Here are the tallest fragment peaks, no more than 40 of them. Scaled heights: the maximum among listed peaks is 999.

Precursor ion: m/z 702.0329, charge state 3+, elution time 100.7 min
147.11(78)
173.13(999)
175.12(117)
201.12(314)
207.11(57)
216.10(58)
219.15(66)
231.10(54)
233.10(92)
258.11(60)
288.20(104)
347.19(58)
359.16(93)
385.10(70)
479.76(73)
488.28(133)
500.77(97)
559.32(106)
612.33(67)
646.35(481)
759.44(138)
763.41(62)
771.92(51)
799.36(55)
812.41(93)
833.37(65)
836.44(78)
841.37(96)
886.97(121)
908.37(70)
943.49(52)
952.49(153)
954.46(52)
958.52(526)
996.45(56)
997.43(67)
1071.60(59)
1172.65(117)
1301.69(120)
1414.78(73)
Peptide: SIMTEQLETIPKEEKAEK (confident, 99%)
Modifications: none | Elemental formula: C90H154N22O33S | Backbone bonds with an ion: 11 of 17 | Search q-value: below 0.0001 | Measured neutral mass: 2103.077 Da
Peak annotations: 147.11 y1 | 347.19 y3 | 958.52 y8 | 479.76 y8^2 | 1071.60 y9 | 1172.65 y10 | 1301.69 y11 | 1414.78 y12 | 771.92 y13^2 | 836.44 y14^2 | 886.97 y15^2 | 952.49 y16^2 | 201.12 b2 | 763.41 y13-NH3^2 | 943.49 y16-H2O^2 | 173.13 a2 | 231.10 internal-TE | 233.10 internal-MT | 258.11 internal-EQ | 359.16 internal-TEQ | 612.33 internal-PKEEK

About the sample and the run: Organisms in this study: Macaca mulatta and Rattus norvegicus. Experimental condition: material: dorsolateral prefrontal cortex; time: 25.3 years of age; age group: aged; extract: heat-stable fraction, total lysate (unenriched). Proteolytic enzyme: trypsin. The mass spectrometer used for acquisition was Q Exactive.